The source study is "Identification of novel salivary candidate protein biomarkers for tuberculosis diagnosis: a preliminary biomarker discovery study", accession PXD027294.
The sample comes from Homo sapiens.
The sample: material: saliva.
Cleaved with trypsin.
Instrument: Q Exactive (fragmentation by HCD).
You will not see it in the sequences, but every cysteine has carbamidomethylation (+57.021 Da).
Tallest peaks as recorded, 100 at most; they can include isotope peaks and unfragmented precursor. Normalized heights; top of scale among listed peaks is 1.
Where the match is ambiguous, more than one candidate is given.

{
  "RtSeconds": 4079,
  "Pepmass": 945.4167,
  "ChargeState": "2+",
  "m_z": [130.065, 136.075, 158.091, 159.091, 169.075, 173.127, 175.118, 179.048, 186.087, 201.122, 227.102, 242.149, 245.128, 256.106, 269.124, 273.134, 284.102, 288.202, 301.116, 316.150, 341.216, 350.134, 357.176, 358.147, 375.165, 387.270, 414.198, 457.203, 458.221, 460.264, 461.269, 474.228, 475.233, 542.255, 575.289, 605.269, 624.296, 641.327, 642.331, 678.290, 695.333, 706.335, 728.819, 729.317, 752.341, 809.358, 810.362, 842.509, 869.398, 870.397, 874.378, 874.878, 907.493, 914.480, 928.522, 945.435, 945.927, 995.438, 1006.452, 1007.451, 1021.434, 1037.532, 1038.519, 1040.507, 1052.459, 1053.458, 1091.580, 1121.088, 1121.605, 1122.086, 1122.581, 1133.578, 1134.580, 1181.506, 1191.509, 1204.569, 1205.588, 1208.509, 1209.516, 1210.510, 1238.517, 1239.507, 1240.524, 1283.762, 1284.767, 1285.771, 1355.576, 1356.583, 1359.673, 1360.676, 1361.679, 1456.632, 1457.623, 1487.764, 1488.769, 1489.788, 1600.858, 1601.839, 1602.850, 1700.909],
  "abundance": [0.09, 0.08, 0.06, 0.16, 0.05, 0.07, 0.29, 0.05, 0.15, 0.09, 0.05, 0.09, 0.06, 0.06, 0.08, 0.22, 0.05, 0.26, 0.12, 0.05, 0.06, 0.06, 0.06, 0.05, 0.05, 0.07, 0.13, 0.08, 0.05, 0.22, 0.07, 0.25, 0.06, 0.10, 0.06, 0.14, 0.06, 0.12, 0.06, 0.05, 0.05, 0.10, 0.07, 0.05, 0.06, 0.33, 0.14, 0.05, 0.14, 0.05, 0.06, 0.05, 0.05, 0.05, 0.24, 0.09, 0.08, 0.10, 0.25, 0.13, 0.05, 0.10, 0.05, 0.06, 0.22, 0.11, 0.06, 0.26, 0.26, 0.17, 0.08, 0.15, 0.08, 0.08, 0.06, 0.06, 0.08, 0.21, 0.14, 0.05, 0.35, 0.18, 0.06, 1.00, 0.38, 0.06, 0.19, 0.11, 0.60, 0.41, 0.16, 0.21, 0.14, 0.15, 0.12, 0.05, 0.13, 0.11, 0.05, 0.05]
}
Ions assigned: 175.118 (y(1)); 460.264 (y(3)); 575.289 (y(4)); 706.335 (y(5)); 869.398 (y(6)); 1006.452 (y(7)); 1208.509 (y(9)); 1355.576 (y(10)); 678.290 (y(10)++); 1456.632 (y(11)); 728.819 (y(11)++); 874.378 (y(14)++); 1021.434 (b(10)); 158.091 (y(1)-NH3); 269.124 (b(4)-H2O); 350.134 (int. FSD); 136.075 (imm Y); 159.091 (imm W); 461.269 (y(3) isotope); 729.317 (y(11)++ isotope); 870.397 (y(6) isotope); 874.878 (y(14)++ isotope); 1007.451 (y(7) isotope); 1209.516 (y(9) isotope); 1210.510 (y(9) 2nd isotope); 1356.583 (y(10) isotope); 1457.623 (y(11) isotope)
Best match: AASGFTFSDHYMDWVR
Estimated probability: 0.99
PTMs: none
Molecular formula: C86H116N22O25S
Calculated mass: 1888.8203 Da
Matched intensity: 24%
Bond coverage: 10 of 15
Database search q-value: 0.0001
Source protein: Immunoglobulin heavy variable 3-72 (IGHV3-72, A0A0B4J1Y9)
Residues: 42-57
Measured neutral mass: 1888.819 Da
Order not shown by the fragments: S3-F5, S8-D9, W14-V15